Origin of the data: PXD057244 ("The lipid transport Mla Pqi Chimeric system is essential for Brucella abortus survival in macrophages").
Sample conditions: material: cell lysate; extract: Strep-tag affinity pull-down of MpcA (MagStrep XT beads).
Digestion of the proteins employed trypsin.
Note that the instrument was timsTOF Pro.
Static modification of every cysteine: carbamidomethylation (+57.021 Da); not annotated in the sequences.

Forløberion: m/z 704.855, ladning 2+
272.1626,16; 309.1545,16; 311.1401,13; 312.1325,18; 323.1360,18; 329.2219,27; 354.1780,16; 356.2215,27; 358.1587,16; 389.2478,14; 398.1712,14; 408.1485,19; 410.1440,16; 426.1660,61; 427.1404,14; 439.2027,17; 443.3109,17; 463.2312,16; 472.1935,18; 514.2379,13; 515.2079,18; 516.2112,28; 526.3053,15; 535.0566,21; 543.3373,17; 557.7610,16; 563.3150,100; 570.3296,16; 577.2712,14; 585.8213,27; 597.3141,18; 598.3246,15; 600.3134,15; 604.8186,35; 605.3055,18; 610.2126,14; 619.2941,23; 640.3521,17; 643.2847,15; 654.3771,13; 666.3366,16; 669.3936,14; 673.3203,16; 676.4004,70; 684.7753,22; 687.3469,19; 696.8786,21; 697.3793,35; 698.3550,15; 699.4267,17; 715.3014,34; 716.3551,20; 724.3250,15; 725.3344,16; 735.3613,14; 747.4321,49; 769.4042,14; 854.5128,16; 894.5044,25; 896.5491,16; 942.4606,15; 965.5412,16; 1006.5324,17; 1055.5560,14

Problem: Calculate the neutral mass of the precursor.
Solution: A neutral mass of 1407.695 Da follows from (m/z − 1.00728) × 2.

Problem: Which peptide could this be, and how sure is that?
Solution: {"EAQDAFAISSLTR": "99%"}

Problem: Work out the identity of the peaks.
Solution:
- 389.2478: y3
- 563.3150: y5
- 676.4004: y6
- 747.4321: y7
- 894.5044: y8
- 965.5412: y9
- 604.8186: y11²⁺
- 515.2079: b5
- 311.1401: b3-H2O
- 426.1660: b4-H2O
- 427.1404: b4-NH3
- 715.3014: b7-H2O
- 272.1626: internal-AIS

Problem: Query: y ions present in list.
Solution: y3, y5, y6, y7, y8, y9 and y11.

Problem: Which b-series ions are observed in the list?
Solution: b5.

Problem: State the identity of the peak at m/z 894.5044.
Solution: mz=894.5044; ion=y8; description=the last 8 residues (FAISSLTR), charge 1+

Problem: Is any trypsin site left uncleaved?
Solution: Missed sites: 0.